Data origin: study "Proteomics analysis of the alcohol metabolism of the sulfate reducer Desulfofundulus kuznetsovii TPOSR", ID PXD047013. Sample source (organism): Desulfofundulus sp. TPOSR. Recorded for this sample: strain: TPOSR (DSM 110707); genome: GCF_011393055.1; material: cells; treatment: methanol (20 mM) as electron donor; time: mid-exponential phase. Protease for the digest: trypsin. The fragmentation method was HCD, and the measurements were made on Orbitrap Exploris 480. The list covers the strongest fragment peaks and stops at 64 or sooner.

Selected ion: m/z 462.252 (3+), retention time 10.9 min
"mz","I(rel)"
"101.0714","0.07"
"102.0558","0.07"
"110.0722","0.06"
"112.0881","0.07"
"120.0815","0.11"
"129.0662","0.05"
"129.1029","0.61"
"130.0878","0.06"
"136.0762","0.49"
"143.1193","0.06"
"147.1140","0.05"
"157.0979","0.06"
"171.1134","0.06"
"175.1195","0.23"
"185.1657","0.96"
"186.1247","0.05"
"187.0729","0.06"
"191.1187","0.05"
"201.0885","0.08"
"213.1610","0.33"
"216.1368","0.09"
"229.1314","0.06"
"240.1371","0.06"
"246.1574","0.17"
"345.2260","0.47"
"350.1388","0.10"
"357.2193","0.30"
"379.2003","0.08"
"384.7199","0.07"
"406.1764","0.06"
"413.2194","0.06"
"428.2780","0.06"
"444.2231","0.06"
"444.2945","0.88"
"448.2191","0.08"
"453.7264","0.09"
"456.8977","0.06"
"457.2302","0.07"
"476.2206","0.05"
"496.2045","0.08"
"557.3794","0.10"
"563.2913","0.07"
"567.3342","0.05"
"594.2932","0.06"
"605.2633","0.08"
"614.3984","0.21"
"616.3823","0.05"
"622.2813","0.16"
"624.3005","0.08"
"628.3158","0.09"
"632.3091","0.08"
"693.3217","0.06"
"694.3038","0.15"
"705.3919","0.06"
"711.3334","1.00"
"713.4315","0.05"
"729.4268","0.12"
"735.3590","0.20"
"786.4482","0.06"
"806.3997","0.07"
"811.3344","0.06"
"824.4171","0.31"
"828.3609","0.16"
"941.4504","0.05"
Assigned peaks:
175.1195  y1 +R
246.1574  y2 +A
345.2260  y3 +V
444.2945  y4 +V
557.3794  y5 +L
614.3984  y6 +G
729.4268  y7 +D
786.4482  y8 +G
129.0662  b2 +AG
828.3609  b10
941.4504  b11 +L
229.1314  y2-NH3
384.7199  y8-H2O^2
240.1371  b3-NH3
811.3344  b10-NH3
101.0714  a2
112.0881  imm. R-NH3
Peptide matches:
  AGKGNNGGDGLVVAR	near certain
PTMs: none; Chemical formula: C56H97N21O20; Monoisotopic mass: 1383.7219 Da; Bond coverage: 9 of 14; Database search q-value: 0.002; Measured neutral mass: 1383.734 Da